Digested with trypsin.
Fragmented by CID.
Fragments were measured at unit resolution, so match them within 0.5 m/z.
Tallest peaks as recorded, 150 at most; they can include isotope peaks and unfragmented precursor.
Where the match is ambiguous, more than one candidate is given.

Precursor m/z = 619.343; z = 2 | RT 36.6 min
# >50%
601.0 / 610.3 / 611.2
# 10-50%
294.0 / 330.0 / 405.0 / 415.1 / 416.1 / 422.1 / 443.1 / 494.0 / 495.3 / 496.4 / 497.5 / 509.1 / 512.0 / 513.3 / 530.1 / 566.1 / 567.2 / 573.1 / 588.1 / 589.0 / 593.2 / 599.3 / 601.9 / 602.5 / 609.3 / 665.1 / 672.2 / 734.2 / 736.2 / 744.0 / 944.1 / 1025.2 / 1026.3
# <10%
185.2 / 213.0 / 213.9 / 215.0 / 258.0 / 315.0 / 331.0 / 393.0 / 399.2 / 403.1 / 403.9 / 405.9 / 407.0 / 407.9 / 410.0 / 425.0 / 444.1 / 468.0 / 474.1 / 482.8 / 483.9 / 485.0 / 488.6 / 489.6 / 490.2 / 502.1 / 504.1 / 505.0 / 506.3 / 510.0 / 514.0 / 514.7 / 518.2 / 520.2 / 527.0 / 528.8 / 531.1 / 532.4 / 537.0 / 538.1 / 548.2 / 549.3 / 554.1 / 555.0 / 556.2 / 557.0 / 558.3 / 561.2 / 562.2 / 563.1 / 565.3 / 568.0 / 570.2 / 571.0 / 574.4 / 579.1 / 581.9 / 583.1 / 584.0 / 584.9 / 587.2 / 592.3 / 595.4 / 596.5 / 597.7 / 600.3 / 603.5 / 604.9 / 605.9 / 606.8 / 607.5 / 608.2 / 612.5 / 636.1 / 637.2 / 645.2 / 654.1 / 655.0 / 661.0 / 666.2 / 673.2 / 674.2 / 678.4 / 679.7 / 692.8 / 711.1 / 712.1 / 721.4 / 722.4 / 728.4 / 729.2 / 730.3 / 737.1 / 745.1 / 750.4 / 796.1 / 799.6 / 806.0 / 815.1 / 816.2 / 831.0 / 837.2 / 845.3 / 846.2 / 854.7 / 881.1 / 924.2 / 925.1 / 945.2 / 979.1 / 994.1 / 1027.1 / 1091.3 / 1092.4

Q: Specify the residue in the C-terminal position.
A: Lysine (K).

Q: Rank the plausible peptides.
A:
* LVTSTAVGSFQK | firm, 99%

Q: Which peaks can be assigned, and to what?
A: precursor-H2O 2+ at 610.3, y5 at 566.1, y10 at 1025.2, y10 2+ at 513.3, y10 M+1 at 1026.3, y6 at 665.1, y4 at 509.1, y5 M+1 at 567.2, y7 at 736.2, b7 at 672.2, b6 at 573.1, y3-NH3 at 405.0, y3 at 422.1, y6 M+1 at 666.2, y9 at 924.2, b6-H2O at 555.0, y7 M+1 at 737.1, b7-H2O at 654.1, y8 at 837.2, b8 at 729.2, b2 at 213.0, b5 at 502.1, y4 M+1 at 510.0, a5 at 474.1, b9 at 816.2, b7 M+1 at 673.2, y9 M+1 at 925.1